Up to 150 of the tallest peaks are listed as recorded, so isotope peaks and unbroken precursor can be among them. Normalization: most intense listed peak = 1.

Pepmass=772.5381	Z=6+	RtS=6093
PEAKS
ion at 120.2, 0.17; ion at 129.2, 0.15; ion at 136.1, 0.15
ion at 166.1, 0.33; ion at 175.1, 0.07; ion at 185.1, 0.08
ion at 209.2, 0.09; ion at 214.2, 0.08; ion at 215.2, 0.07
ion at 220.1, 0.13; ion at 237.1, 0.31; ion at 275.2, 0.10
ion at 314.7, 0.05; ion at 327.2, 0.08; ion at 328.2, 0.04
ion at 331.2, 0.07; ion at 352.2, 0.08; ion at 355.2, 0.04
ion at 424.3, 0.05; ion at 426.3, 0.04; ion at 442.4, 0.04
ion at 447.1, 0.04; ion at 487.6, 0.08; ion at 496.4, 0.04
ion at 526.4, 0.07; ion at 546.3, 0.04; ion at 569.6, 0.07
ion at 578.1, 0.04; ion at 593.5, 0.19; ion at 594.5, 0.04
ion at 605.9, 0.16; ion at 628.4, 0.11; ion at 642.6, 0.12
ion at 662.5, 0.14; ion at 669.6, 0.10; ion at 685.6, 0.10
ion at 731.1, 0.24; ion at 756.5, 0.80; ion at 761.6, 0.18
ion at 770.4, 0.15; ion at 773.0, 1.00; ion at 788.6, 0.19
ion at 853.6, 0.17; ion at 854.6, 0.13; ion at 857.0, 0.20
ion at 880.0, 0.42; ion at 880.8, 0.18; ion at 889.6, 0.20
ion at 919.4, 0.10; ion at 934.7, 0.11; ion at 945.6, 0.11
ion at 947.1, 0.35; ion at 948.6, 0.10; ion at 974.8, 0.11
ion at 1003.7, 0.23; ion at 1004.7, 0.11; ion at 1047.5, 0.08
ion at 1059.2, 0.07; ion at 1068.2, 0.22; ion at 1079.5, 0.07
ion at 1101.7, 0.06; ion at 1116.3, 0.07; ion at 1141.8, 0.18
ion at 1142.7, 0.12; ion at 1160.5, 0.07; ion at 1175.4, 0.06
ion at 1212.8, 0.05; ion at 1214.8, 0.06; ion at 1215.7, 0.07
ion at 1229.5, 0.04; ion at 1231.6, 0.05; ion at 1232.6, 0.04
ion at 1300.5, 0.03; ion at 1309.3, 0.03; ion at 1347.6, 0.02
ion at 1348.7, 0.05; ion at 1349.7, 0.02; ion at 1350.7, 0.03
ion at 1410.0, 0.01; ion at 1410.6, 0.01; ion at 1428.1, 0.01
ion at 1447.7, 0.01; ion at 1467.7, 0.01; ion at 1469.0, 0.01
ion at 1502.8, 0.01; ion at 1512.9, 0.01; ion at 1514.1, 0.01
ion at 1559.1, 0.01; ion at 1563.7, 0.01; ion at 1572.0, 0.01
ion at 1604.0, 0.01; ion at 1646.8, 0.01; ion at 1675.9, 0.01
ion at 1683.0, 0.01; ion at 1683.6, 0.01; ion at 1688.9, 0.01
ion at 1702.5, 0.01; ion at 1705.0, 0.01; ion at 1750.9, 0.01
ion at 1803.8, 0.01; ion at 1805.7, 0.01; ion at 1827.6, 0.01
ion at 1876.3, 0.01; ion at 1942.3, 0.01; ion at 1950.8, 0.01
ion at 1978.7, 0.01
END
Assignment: VHDLALRADYEIASKEQDFFFELDAMDHLQSFIADCDRR [0.99]
Molecular formula: C204H305N55O65S2; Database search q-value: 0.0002; Protein: Putative RNA-binding protein Luc7-like 2 (Luc7l2, Q7TNC4); Neutral mass: 4629.185 Da; Order not shown by the fragments: V1-H2, L4-D9, I12-F19, A25-D27, Q30-S31, F32-D35, C36-D37
Interpreted peaks:
y(16)^2	947.1
y(2)^2	166.1
b(2)	237.1
y(12)^2	731.1
y(17)^2	1003.7
y(18)^2	1068.2
y(15)^2	889.6
y(13)^2 or b(7)-NH3	788.6
y(19)^3	761.6
y(19)^2	1141.8
Imm-F	120.2
y(10)^2	605.9
Imm-Y	136.1
y(11)^2	662.5
b(11)^2	642.6
y(4)^2	275.2
a(2)	209.2
b(3)	352.2
y(2)	331.2
y(1)	175.1
b(19)^2	1101.7
b(20)^2	1175.4
b(31)^3	1212.8
b(4)-H2O	447.1
b(10)^2	578.1
b(9)^2	496.4

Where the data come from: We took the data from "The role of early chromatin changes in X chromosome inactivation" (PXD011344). Biological source: Mus musculus. The sample: strain: TX1072 female embryonic stem cell line or derived clone; material: embryonic stem cell nuclear extract; extract: anti-FLAG immunoprecipitation, on-bead digest. Digestion: trypsin. How were the spectra acquired? On Orbitrap Fusion, using HCD. Fragment masses are of low resolution, good to about 0.5 m/z.